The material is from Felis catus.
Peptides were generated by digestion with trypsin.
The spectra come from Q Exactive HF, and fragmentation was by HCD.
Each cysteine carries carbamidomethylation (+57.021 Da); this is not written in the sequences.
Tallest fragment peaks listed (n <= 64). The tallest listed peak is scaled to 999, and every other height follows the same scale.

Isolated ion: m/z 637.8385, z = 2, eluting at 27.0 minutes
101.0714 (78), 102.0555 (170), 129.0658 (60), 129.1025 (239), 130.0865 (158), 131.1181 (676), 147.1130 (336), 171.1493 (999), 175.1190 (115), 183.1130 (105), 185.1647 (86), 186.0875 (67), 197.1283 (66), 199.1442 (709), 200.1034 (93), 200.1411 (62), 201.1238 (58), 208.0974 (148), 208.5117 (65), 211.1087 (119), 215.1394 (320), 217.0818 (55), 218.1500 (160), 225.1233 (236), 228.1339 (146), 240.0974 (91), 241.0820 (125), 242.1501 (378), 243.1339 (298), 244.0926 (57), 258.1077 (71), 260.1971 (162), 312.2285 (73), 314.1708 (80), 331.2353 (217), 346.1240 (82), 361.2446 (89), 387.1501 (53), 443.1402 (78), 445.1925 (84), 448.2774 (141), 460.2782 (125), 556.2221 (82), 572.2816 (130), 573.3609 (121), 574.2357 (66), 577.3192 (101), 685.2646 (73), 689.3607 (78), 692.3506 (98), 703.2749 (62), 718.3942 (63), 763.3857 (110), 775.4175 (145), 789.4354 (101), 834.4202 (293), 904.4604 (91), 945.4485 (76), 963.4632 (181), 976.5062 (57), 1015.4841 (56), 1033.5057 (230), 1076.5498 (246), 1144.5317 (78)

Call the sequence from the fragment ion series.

In neutral form, the 2+ precursor at m/z 637.8385 has a mass of 1273.662 Da.

y ladder from the C-terminus, baseline water + proton = 19.018:
y1 147.1130: +128.0952 = K
y2 260.1971: +113.0841 = L/I
y3 361.2446: +101.0475 = T
y4 448.2774: +87.0328 = S
y5 577.3192: +129.0418 = E
y6 692.3506: +115.0314 = D
y7 763.3857: +71.0351 = A
y8 834.4202: +71.0345 = A
y9 963.4632: +129.0430 = E
y10 1076.5498: +113.0866 = L/I
Subtract the last y ion from the whole peptide (MH+): 198.12 = a gap that could be P + T, or V + V

The b series is read from the N-terminus and starts from a proton (1.007):
b2 199.1442: +198.1369 = possibly V + V
b3 312.2285: +113.0843 = L/I

Together the steps give <gap 198.1369>LEAADESTLK, with each open stretch written as its mass. Each L may be isoleucine.

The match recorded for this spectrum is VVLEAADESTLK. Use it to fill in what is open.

- VV: calculated 198.137, observed 198.1369
Total: 1273.677 Da calculated, 1273.662 Da from the precursor.

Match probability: 99%
Fragment assignments: 102.0555 [imm E], 129.1025 [y1-H2O], 130.0865 [y1-NH3], 147.1130 [y1], 171.1493 [a2], 199.1442 [b2], 258.1077 [int. AAD], 260.1971 [y2], 312.2285 [b3], 314.1708 [int. LEA], 361.2446 [y3], 387.1501 [int. EAAD], 448.2774 [y4], 577.3192 [y5], 692.3506 [y6], 763.3857 [y7], 834.4202 [y8], 945.4485 [y9-H2O], 963.4632 [y9], 1076.5498 [y10]
Further peaks fit a co-eluting peptide: LQEESDLELAK, 2+, precursor 637.83. Ions: 218.1500 [y2], 242.1501 [b2], 331.2353 [y3], 460.2782 [y4], 573.3609 [y5], 775.4175 [y7], 904.4604 [y8], 1033.5057 [y9]